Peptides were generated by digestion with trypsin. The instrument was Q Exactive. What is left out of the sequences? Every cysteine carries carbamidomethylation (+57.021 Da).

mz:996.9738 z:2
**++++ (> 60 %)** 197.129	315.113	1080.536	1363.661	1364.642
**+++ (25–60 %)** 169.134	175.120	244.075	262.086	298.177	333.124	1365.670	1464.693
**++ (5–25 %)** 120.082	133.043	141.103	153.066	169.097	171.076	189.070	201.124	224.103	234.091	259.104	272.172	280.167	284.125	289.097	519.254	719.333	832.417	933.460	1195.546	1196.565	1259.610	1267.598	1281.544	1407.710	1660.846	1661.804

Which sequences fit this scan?
- CTAPVTPADFTLAETQDR (prob. 99%)

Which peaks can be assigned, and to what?
1363.661 is y(12) | 315.113 is b(3)-H2O | 1080.536 is y(9) | 197.129 is internal-PV | 244.075 is b(2)-H2O | 169.134 is internal-PV-CO | 298.177 is internal-PVT | 175.120 is y(1) | 1464.693 is y(13) | 262.086 is b(2) | 333.124 is b(3) | 933.460 is y(8) | 719.333 is y(6) | 519.254 is y(4) | 280.167 is internal-PVT-H2O | 832.417 is y(7) | 133.043 is a(1) | 284.125 is internal-PAD | 234.091 is a(2) | 169.097 is internal-AP | 201.124 is internal-VT | 141.103 is internal-AP-CO | 120.082 is immonium F